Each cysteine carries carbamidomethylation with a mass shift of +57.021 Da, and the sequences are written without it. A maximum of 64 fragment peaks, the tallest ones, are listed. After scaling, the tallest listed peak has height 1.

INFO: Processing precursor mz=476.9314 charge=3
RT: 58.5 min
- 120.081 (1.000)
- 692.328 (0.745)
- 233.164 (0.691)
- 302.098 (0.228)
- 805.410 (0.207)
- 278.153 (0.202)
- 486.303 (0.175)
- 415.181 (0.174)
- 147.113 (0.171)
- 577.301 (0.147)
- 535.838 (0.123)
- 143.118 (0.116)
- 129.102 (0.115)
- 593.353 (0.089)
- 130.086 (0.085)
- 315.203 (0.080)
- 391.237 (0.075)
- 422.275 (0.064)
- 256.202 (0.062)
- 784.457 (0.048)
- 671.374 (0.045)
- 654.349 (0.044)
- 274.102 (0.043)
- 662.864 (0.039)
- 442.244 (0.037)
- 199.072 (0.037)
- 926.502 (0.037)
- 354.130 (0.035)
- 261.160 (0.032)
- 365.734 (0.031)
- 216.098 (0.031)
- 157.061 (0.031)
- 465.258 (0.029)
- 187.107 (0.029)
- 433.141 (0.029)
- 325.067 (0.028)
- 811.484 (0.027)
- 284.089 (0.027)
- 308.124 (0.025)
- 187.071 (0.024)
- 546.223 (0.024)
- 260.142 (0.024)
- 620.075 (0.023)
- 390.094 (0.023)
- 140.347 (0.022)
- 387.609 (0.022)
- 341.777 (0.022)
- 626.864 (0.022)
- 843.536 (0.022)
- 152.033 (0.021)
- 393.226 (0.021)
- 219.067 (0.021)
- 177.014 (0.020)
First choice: NEDVQLRLNSIK
Confidence: 0.90
Other contenders: none
PTMs: none
Precursor mass error: -0.6 ppm
Bonds covered: 6 of 11
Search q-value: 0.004
Protein: Protein phosphatase PP2A regulatory subunit A (LOC113494680, A0A7E5VKT5)
Location: 24-35
Observed mass: 1427.772 Da
Residues the ladder does not order: N1-E2, R7-I11
Fragment matches:
- 120.081 (1.000) ?
- 692.328 (0.745) ?
- 233.164 (0.691) ?
- 302.098 (0.228) ?
- 805.410 (0.207) ?
- 278.153 (0.202) ?
- 486.303 (0.175) y8++
- 415.181 (0.174) ?
- 147.113 (0.171) y1
- 577.301 (0.147) ?
- 535.838 (0.123) y9++
- 143.118 (0.116) ?
- 129.102 (0.115) y1-H2O
- 593.353 (0.089) y10++
- 130.086 (0.085) y1-NH3
- 315.203 (0.080) ?
- 391.237 (0.075) ?
- 422.275 (0.064) y7++
- 256.202 (0.062) ?
- 784.457 (0.048) ?
- 671.374 (0.045) ?
- 654.349 (0.044) ?
- 274.102 (0.043) ?
- 662.864 (0.039) ?
- 442.244 (0.037) ?
- 199.072 (0.037) ?
- 926.502 (0.037) ?
- 354.130 (0.035) ?
- 261.160 (0.032) ?
- 365.734 (0.031) y6++
- 216.098 (0.031) a2
- 157.061 (0.031) ?
- 465.258 (0.029) ?
- 187.107 (0.029) ?
- 433.141 (0.029) ?
- 325.067 (0.028) ?
- 811.484 (0.027) ?
- 284.089 (0.027) ?
- 308.124 (0.025) ?
- 187.071 (0.024) ?
- 546.223 (0.024) ?
- 260.142 (0.024) ?
- 620.075 (0.023) ?
- 390.094 (0.023) ?
- 140.347 (0.022) ?
- 387.609 (0.022) ?
- 341.777 (0.022) ?
- 626.864 (0.022) ?
- 843.536 (0.022) y7
- 152.033 (0.021) ?
- 393.226 (0.021) ?
- 219.067 (0.021) ?
- 177.014 (0.020) ?

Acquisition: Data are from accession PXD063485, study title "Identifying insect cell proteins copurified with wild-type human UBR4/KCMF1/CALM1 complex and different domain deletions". The sample derives from Trichoplusia ni. Sample conditions: strain: High Five cells; material: purified recombinant human UBR4/KCMF1/CALM1 complex with copurified insect proteins; extract: HisTrap affinity and size-exclusion purification. The enzyme used for digestion was trypsin. Instrument: Orbitrap Exploris 480, HCD.